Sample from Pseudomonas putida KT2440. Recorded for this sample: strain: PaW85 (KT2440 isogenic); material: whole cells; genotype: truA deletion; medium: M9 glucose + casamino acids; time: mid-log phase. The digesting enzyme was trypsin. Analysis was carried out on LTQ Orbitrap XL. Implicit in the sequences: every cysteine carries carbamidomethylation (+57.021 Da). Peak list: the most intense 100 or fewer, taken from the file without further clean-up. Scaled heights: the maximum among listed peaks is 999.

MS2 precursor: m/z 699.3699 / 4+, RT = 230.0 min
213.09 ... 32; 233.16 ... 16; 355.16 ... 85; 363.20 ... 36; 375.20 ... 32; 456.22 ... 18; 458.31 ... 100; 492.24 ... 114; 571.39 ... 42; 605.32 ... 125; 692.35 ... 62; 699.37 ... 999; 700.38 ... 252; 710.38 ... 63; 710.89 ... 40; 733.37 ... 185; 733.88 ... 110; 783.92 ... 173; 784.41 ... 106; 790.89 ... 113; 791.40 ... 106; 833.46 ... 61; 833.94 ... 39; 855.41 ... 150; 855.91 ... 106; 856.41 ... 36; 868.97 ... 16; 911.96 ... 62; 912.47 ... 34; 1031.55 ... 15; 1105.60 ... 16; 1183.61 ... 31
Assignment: LFNMVQPDLAVFGEKDYQQLAVIR (very likely, 90%)
Elemental formula: C128H200N32O36S
Error: -0.7 ppm
Matched intensity: 56%
Bonds covered: 10 of 23
Interpreted peaks:
* 699.37 = precursor⁴⁺
* 733.37 = b6
* 783.92 = y13²⁺
* 605.32 = b5
* 458.31 = y4
* 710.38 = y12²⁺
* 833.46 = y14²⁺
* 571.39 = y5
* 375.20 = b3
* 213.09 = int(PD)
* 1105.60 = y9
* 233.16 = a2
* 868.97 = y15²⁺
* 1031.55 = y18²⁺